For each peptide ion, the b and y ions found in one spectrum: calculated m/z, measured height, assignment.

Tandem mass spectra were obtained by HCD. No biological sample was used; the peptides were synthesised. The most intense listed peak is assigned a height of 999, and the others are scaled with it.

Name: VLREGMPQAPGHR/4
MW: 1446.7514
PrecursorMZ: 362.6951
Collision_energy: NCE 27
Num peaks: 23
156.5926 17 y2^2+
175.1190 153 y1
213.1598 14 b2
233.6297 375 y4^2+
254.8050 221 y7^3+
269.1483 43 y5^2+
278.1661 5 b5^2+
312.1779 55 y2
343.6863 24 b6^2+
369.1993 191 y3
369.2609 21 b3
381.7039 324 y7^2+
392.2127 28 b7^2+
447.2242 23 y8^2+
450.2349 32 y12^3+
466.2521 999 y4
498.3035 16 b4
537.2892 473 y5
555.3250 310 b5
665.3478 173 y6
686.3654 385 b6
762.4006 35 y7
911.4767 5 b8

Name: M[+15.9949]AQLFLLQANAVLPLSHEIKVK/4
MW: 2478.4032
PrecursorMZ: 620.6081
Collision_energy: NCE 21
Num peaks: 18
347.1384 57 b3
460.2224 124 b4
483.2926 133 y13^3+
506.9716 73 y14^3+
525.8190 143 y9^2+
549.6578 314 y15^3+
582.3610 249 y10^2+
587.3525 178 y16^3+
607.2908 368 b5
631.8952 801 y11^2+
667.4138 453 y12^2+
720.3749 715 b6
724.4352 999 y13^2+
759.9537 838 y14^2+
823.9830 597 y15^2+
833.4590 215 b7
880.5251 96 y16^2+
1050.6306 70 y9

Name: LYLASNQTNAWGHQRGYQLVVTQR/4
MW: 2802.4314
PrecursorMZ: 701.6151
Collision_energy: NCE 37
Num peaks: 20
175.1190 321 y1
277.1547 944 b2
390.2387 152 b3
404.2252 120 y3
503.2936 236 y4
602.3621 135 y5
610.3489 130 y10^2+
674.3782 262 y11^2+
715.4461 150 y6
742.9077 383 y12^2+
771.4184 999 y13^2+
843.5047 78 y7
864.4581 728 y14^2+
899.9766 494 y15^2+
956.9981 630 y16^2+
1007.5219 707 y17^2+
1063.5895 248 y9
1071.5513 169 y18^2+
1128.5726 140 y19^2+
1172.0887 133 y20^2+

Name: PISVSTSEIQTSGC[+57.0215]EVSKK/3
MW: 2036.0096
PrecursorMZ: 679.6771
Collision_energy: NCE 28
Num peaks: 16
147.1128 98 y1
211.1441 269 b2
298.1761 130 b3
362.2398 47 y3
447.7211 39 y8^2+
683.3376 54 y12^2+
777.3774 110 y14^2+
801.3989 153 b8
807.4029 89 y7
820.8934 332 y15^2+
870.4276 97 y16^2+
894.4349 134 y8
913.9437 999 y17^2+
970.4857 178 y18^2+
995.4826 194 y9
1123.5413 137 y10

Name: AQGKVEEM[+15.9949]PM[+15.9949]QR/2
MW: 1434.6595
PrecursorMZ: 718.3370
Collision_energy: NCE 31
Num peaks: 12
200.1030 438 b2
257.1244 205 b3
385.2194 145 b4
484.2878 459 b5
547.2657 647 y4
618.7892 753 y10^2+
694.3011 132 y5
823.3437 179 y6
889.4084 166 b8
952.3863 862 y7
1051.4547 999 y8
1236.5712 162 y10

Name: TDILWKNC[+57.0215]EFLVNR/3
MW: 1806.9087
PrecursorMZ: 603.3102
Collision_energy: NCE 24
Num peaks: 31
175.1190 14 y1
217.0819 301 b2
251.1608 15 y4^2+
289.1619 63 y2
324.6950 35 y5^2+
330.1660 371 b3
388.2303 211 y3
443.2500 112 b4
469.2317 17 y7^2+
501.3144 215 y4
516.2526 34 b8^2+
526.2531 18 y8^2+
580.7739 43 b9^2+
590.3006 314 y9^2+
629.3293 49 b5
648.3828 270 y5
654.3081 29 b10^2+
683.3403 999 y10^2+
710.8501 4 b11^2+
739.8823 928 y11^2+
757.4243 4 b6
777.4254 58 y6
796.4243 567 y12^2+
853.9378 99 y13^2+
871.4672 16 b7
937.4560 29 y7
1031.4979 10 b8
1051.4989 100 y8
1160.5405 46 b9
1179.5939 16 y9
1307.6089 16 b10

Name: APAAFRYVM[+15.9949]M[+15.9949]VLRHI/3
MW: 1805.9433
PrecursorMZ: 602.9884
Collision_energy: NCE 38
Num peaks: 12
132.1019 151 y1
169.0972 999 b2
240.1343 408 b3
269.1608 270 y2
425.2619 131 y3
538.3460 287 y4
637.4144 121 y5
748.8969 138 y11^2+
784.4154 472 y12^2+
819.9340 542 y13^2+
868.4604 74 y14^2+
931.4852 81 y7

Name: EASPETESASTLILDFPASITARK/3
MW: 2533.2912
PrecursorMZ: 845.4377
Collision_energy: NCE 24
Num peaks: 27
147.1128 36 y1
201.0870 178 b2
288.1190 248 b3
422.2560 144 y8^2+
475.2987 54 y4
495.7902 178 y9^2+
514.2144 53 b5
553.3036 49 y10^2+
609.8457 96 y11^2+
615.2620 72 b6
666.3877 89 y12^2+
675.4148 47 y6
722.9297 68 y13^2+
816.9696 230 y15^2+
843.5047 491 y8
852.4882 237 y16^2+
896.0042 733 y17^2+
960.5255 542 y18^2+
990.5731 179 y9
1011.0493 895 y19^2+
1075.5706 225 y20^2+
1105.6000 165 y10
1124.0970 999 y21^2+
1167.6130 273 y22^2+
1203.1316 35 y23^2+
1218.6841 134 y11
1331.7682 45 y12

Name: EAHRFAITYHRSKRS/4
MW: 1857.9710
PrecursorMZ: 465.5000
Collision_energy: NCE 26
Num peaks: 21
106.0499 89 y1
201.0870 50 b2
247.6271 50 b4^2+
321.1613 49 b5^2+
338.1459 25 b3
345.5212 60 y8^3+
356.6799 140 b6^2+
383.2159 64 y9^3+
385.7226 74 y6^2+
406.8949 40 y10^3+
413.2219 82 b7^2+
467.2543 183 y7^2+
477.2780 39 y4
507.9514 533 y12^3+
517.7781 946 y8^2+
553.6377 999 y13^3+
574.3202 870 y9^2+
577.3168 304 y14^3+
609.8387 314 y10^2+
683.3729 189 y11^2+
712.3525 37 b6

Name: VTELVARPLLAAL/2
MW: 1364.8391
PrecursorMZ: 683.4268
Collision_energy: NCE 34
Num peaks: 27
132.1019 475 y1
201.1234 500 b2
203.1390 636 y2
274.1761 67 y3
330.1660 480 b3
385.2320 106 b7^2+
387.2602 23 y4
433.7584 52 b8^2+
443.2500 410 b4
490.3004 115 b9^2+
542.3184 84 b5
546.8424 94 b10^2+
582.3610 64 b11^2+
597.3970 118 y6
613.3555 28 b6
753.4981 235 y7
769.4567 380 b7
824.5353 999 y8
866.5094 10 b8
923.6036 861 y9
979.5935 354 b9
1036.6877 489 y10
1092.6776 376 b10
1163.7147 490 b11
1165.7303 487 y11
1234.7518 166 b12
1266.7780 99 y12

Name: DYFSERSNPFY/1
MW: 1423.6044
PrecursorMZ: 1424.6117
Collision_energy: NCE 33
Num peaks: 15
279.0975 164 b2
329.1496 102 y2
513.1980 87 b4
540.2453 75 y4
627.2773 16 y5
642.2406 47 b5
783.3784 463 y6
798.3417 292 b6
885.3737 119 b7
912.4210 72 y7
999.4166 333 b8
1096.4694 21 b9
1146.5215 157 y9
1243.5378 79 b10
1309.5848 999 y10

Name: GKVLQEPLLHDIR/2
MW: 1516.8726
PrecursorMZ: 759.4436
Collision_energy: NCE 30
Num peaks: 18
175.1190 253 y1
186.1237 293 b2
285.1921 314 b3
288.2030 886 y2
398.2762 151 b4
403.2299 53 y3
526.3348 62 b5
540.2889 117 y4
617.3511 108 y10^2+
653.3729 80 y5
655.3774 150 b6
666.8853 123 y11^2+
863.5098 999 y7
978.5983 72 b9
992.5524 446 y8
1120.6110 524 y9
1230.6841 337 b11
1233.6949 410 y10